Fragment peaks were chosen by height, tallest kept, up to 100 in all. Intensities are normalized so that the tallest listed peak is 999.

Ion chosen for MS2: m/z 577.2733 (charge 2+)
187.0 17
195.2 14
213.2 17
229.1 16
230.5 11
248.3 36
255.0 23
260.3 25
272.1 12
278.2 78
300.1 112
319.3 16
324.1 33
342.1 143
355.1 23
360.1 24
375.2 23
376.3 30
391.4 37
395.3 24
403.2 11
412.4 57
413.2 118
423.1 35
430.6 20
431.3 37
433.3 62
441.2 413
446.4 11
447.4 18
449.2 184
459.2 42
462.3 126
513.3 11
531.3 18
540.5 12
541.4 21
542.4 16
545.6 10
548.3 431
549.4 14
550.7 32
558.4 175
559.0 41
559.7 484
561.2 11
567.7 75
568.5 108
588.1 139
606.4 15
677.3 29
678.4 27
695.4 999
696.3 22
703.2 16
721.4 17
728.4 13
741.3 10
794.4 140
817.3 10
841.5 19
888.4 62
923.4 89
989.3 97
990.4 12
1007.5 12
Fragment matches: y2+ (248.3) | y4+ (433.3) | y5+ (548.3) | y6+ (695.4) | y7+ (794.4) | y8+ (923.4) | y8++ (462.3) | b3+ (360.1) | b4+ (459.2) | y6-H2O+ (677.3) | b3-H2O+ (342.1) | b4-H2O+ (441.2) | b5-H2O+ (588.1) | b8-H2O+ (888.4) | b9-H2O+ (989.3) | a4+ (431.3) | p-H2O++ (568.5) | y5+ isotope (549.4) | y6+ isotope (696.3)
First choice: ETEVFDNATK 99%
Mods: none
Monoisotopic mass: 1152.5299 Da
Share of listed intensity explained: 60%
Protein: Uncharacterized protein (ERS852511_05116, A0A174VBJ1)
Observed mass: 1152.532 Da
Residues whose order the peaks leave open: E1-T2, N7-A8, T9-K10

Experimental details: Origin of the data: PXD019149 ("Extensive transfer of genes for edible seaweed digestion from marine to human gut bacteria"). Source organism: Bacteroides thetaiotaomicron. The sample: strain: 3731. Digestion was done with trypsin. The spectra come from LTQ Orbitrap Classic, and fragmentation was by CID. Expect fragment mass errors of up to 0.5 m/z.